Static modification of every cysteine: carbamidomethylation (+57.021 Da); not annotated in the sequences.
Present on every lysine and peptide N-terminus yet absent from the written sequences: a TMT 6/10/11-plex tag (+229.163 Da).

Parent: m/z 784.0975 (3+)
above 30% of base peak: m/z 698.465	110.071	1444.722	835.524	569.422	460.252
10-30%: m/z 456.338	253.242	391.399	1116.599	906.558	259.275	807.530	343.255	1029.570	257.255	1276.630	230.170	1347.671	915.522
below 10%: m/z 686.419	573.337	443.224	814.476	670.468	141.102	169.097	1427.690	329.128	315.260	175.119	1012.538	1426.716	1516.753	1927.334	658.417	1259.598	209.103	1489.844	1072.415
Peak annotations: {"H immonium": 110.071, "int. AP-CO": 141.102, "int. AP": 169.097, "y1": 175.119, "int. HA": 209.103, "intact tag": 230.170, "a1": 315.260, "int. PAC": 329.128, "b1": 343.255, "y4-NH3": 443.224, "b2": 456.338, "y4": 460.252, "b3": 569.422, "y5": 573.337, "a4": 670.468, "y6": 686.419, "b4": 698.465, "a5": 807.530, "y7": 814.476, "b5": 835.524, "b6": 906.558, "y8": 915.522, "y9-NH3": 1012.538, "y9": 1029.570, "y10": 1116.599, "y11-NH3": 1259.598, "y11": 1276.630, "y12": 1347.671, "y13-H2O": 1426.716, "y13-NH3": 1427.690, "y13": 1444.722}
Peptide matches:
1) ILIEHAPACSNTQIIPSTR - very strong, 99%
Chemical formula: C99[13C]4H173N28[15N]O31S
Bonds covered: 16 of 18
Source protein: Speckle targeted PIP5K1A-regulated poly(A) polymerase (MGAL_10B014408, A0A8B6EVB3)
Position in protein: 480-498
Species: Mytilus galloprovincialis
Order taken from the database: P16-T18

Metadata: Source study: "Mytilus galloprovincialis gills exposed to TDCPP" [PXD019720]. Source species: Mytilus galloprovincialis. The sample: run type: fraction series; material: gills; mixed conditions: control, solvent control (acetone) and TDCPP 10 µg/L at 7 and 28 days; extract: high pH reversed-phase peptide fraction; fraction: fraction 6. Protease: trypsin. Run on LTQ Orbitrap Elite.